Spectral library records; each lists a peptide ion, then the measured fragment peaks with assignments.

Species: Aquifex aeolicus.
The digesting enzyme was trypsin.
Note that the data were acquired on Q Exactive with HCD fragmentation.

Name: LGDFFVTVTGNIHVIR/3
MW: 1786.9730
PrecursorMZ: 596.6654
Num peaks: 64
157.097 208
157.133 81
171.113 216 b2
173.128 405 internal VT-CO
175.119 145 y1
183.113 146 internal VT-H2O
201.123 291 internal VT
214.119 188
219.149 196 internal FV-CO
228.134 310 internal NI
235.107 141 internal DF-CO
242.150 85
247.144 110 internal FV
263.102 117 internal DF
267.149 146 internal FF-CO
282.181 73
285.156 170 internal GNI
286.139 464 b3
288.203 109 y2
295.144 163 internal FF
299.170 78
313.187 83
313.224 113
320.124 212 internal GDF
330.182 77 internal FVT-H2O
348.191 68 internal FVT
356.071 115
356.191 108
357.068 157
358.067 158
387.272 133 y3
388.185 71
398.240 139
404.743 69 y7^2
405.209 163
410.169 69 internal DFF
414.687 121
423.691 307
433.208 89 b4
439.197 79
455.265 346 y8^2
467.191 82 internal GDFF
504.803 110 y9^2
524.331 290 y4
547.822 94
555.327 183 y10^2
583.342 81
598.334 73
604.858 109 y11^2
612.347 139
618.853 68
637.416 114 y5
725.425 169
751.461 106 y6
808.478 473 y7
838.518 72
909.527 999 y8
966.575 97
1008.593 326 y9
1023.596 288
1094.632 187
1109.643 535 y10
1165.667 129
1208.713 130 y11
Estimated confidence: almost certain

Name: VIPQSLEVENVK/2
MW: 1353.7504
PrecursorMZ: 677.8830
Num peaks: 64
159.075 57
171.113 230
173.128 86
175.118 154
185.165 353 a2
186.087 57
187.070 121
198.123 111
199.107 59
201.122 91
213.158 136 b2
215.138 100
226.118 391
227.101 116
246.181 390 y2
286.137 66
298.137 93
313.149 110 internal PQS
316.113 174
334.138 76
360.700 120
361.204 156
398.204 62
426.195 59
431.141 340
432.143 509
458.756 129
486.189 59
489.264 78 y4
502.216 63
503.214 96
514.278 59 y9-H2O^2
531.210 126
535.784 132
555.271 70 internal PQSLE
562.288 132
562.799 73 y10-H2O^2
563.294 211 y10-NH3^2
571.806 999 y10^2
573.289 153
581.375 166
583.333 98
588.336 91 y5
645.378 339
658.348 261
659.315 73
660.292 127
707.872 125
708.371 148
717.371 119 y6
720.389 149
750.837 58
780.476 84
830.455 114 y7
838.417 83
844.460 149
916.509 312
917.495 741 y8
918.511 238
1028.514 61 y9-NH3
1045.543 125 y9
1142.599 349 y10
1145.562 156
1315.669 123
Estimated confidence: almost certain

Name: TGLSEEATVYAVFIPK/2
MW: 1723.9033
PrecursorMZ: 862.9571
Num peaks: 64
159.077 174 b2
159.113 172
183.113 127
187.108 394
201.123 470
215.139 88
217.082 172
226.155 144 y2-H2O
228.135 89
229.118 296
233.164 280
244.165 924 y2
258.145 117 internal GLS
261.160 207
272.160 257 b3
289.154 121
320.162 188
334.176 999 internal VYA
341.182 142 b4-H2O
346.125 130 internal SEE
357.251 194 y3
359.191 121 b4
409.208 219
419.265 148
447.261 338
488.238 95 b5
501.269 105
504.318 195 y4
508.278 192
558.287 143
599.266 155 b6-H2O
603.390 112 y5
617.281 126 b6
621.364 111
674.425 133 y6
752.393 100
753.347 87
771.357 92 b8-H2O
799.966 142
807.424 165
837.488 407 y7
852.411 86
868.514 97
870.421 139 b9-H2O
878.454 124
881.505 111
936.557 178 y8
938.524 185
992.494 134
995.567 105
1023.578 170
1037.604 364 y9
1067.090 162
1067.592 244
1107.523 145
1108.658 313
1115.602 104
1124.108 305
1164.554 807
1180.654 136
1237.689 309 y11
1277.636 495
1366.723 182 y12
1453.756 308 y13
Estimated confidence: almost certain